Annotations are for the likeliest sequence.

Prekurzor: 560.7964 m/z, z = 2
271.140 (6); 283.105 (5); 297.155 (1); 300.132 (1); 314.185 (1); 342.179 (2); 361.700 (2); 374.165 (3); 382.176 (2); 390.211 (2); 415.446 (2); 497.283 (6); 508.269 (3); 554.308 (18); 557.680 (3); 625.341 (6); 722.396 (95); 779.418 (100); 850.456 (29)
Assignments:
ion	m/z
y5	497.28
y6	554.31
y7	625.34
y8	722.40
y8++	361.70
y9	779.42
y9++	390.21
y10	850.46
b3	271.14
b4	342.18
b5-NH3	382.18
a4	314.19
internal AGPA	297.16
internal GNAG	300.13
Match: VGNAGPAGPAGPR
Estimated probability: 99%
Theoretical neutral mass: 1119.5785 Da
Bonds covered: 6 of 12
Source protein: Collagen alpha-2(I) chain (COL1A2, P08123)
Protein's organism: Homo sapiens
Precursor neutral mass: 1119.578 Da
Peptide ends: one end was not made by the enzyme
Residues the ladder does not order: V1-N3, P9-R13

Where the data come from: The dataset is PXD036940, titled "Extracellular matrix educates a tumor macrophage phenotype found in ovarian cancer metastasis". The sample was obtained from Homo sapiens. Conditions of this sample: clinical group: ovarian cancer metastasis; extract: ECM enrichment, urea solubilization, trypsin digest. Proteolytic enzyme: trypsin. Spectra were acquired on Q Exactive.